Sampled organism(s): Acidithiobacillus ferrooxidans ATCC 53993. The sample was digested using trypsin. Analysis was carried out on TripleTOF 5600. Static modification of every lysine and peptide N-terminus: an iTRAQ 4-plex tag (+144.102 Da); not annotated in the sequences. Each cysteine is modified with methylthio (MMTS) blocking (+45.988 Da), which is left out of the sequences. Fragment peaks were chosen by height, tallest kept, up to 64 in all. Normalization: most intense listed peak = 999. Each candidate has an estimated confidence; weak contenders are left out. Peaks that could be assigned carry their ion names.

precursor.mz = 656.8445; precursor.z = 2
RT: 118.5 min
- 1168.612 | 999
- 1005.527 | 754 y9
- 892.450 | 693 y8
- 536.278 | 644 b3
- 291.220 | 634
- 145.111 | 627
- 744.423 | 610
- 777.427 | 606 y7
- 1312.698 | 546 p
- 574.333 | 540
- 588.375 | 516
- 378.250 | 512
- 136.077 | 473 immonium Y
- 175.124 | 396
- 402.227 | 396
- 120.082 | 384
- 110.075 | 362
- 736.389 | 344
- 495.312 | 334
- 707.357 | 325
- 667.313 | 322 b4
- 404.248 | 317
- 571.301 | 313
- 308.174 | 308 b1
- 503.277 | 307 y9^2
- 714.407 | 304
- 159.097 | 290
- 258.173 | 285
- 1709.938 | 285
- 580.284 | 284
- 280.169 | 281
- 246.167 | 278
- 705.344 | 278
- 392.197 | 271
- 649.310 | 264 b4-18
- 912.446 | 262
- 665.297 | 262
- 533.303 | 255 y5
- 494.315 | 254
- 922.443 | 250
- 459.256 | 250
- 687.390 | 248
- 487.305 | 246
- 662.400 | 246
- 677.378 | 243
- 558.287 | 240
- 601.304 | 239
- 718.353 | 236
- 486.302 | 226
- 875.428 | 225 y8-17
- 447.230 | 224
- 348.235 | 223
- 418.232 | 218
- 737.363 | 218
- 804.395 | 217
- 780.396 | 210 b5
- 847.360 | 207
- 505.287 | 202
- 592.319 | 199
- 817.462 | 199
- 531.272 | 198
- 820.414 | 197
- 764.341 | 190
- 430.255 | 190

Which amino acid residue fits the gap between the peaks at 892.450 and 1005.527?
The gap comes to 113.077. The residue that fits is leucine or isoleucine (L/I), residue mass 113.084.

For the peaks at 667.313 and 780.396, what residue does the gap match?
Measured gap 113.083 versus residue mass 113.084: a match to leucine or isoleucine (L/I).

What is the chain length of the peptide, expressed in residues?
Its length is 10 residues.

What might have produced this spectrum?
- YLDMISASLR, confident

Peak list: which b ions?
b1, b3, b4 and b5.